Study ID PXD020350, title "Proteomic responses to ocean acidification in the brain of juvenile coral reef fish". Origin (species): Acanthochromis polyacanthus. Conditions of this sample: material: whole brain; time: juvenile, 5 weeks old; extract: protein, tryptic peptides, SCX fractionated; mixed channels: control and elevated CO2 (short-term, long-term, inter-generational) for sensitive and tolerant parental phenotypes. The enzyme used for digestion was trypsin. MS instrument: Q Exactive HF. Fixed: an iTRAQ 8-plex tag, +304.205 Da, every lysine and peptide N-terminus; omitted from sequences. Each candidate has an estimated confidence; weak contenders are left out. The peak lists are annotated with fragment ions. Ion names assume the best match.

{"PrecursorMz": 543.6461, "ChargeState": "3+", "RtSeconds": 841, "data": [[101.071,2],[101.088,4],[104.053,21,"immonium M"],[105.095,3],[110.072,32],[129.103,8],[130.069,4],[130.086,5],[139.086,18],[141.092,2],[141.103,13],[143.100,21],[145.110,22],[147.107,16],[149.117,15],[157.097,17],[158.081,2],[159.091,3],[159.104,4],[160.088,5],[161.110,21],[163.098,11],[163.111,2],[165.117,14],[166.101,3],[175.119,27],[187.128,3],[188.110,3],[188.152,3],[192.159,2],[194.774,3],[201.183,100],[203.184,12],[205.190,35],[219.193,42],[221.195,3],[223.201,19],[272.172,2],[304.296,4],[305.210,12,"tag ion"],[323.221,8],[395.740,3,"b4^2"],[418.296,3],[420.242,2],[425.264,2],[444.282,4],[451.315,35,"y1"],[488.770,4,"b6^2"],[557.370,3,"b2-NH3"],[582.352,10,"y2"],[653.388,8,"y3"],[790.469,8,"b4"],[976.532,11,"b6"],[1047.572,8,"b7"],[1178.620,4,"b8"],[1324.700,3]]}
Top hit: RLTDADAMK (firm)
Modifications: only the fixed ones; Chemical formula: C55[13C]14H121N19[15N]2O21S; Calculated mass: 1627.9177 Da; Mass error: -0.8 ppm; Measured neutral mass: 1627.916 Da